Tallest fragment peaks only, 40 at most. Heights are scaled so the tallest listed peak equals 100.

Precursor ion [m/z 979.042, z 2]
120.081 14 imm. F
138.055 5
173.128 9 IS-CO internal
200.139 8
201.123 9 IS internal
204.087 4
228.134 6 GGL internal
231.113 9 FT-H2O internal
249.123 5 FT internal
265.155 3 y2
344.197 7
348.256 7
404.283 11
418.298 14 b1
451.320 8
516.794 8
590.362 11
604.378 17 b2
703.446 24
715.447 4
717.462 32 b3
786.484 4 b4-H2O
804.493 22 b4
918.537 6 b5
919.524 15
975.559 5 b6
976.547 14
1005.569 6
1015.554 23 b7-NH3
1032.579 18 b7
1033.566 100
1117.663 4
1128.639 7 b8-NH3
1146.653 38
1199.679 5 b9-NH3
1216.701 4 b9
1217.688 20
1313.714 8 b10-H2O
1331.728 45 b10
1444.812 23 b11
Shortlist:
  [TMTpro]-IWISNGGLADIFTVF, probability 0.99
Monoisotopic mass: 1956.0681 Da; Intensity explained: 50%; Bond coverage: 11 of 14; Protein: Very long-chain specific acyl-CoA dehydrogenase, mitochondrial (Acadvl, P45953); Location: 248-262; Taxon: Rattus norvegicus; Neutral mass: 1956.069 Da; Residues the ladder does not order: L8-A9, F12-T13, V14-F15

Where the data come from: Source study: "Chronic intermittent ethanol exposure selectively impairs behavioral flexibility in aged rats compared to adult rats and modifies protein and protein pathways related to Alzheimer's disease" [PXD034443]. The sample comes from Rattus norvegicus. Experimental condition: material: hippocampus; time: young adult (8 weeks old at start); tmt mix: ethanol gavage and water gavage rats; fraction: 21. Enzyme used for proteolysis: trypsin. The instrument used was Q Exactive HF.